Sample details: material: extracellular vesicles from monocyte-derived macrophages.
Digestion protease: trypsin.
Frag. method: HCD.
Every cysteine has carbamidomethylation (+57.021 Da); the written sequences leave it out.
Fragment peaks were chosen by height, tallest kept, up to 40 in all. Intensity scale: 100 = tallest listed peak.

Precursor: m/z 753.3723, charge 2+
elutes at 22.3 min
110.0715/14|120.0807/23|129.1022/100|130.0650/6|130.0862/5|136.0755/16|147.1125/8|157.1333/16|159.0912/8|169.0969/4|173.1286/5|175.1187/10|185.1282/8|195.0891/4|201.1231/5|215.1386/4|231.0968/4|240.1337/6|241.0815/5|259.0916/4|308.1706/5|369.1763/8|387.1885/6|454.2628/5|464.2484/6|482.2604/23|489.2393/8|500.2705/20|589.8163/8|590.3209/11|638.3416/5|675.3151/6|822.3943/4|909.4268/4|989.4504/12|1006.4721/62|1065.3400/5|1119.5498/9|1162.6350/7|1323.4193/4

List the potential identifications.
* EEKLPSFWNNNK | 99%

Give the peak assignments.
* 147.1125 = y_1
* 489.2393 = y_4
* 675.3151 = y_5
* 822.3943 = y_6
* 909.4268 = y_7
* 1006.4721 = y_8
* 1119.5498 = y_9
* 259.0916 = b_2
* 387.1885 = b_3
* 500.2705 = b_4
* 129.1022 = y_1-H2O
* 130.0862 = y_1-NH3
* 989.4504 = y_8-NH3
* 241.0815 = b_2-H2O
* 369.1763 = b_3-H2O
* 482.2604 = b_4-H2O
* 231.0968 = a_2
* 120.0807 = immonium F
* 159.0912 = immonium W

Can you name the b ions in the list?
b2, b3 and b4.

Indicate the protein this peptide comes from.
Carboxypeptidase M (CPM, P14384), residues 290 to 301.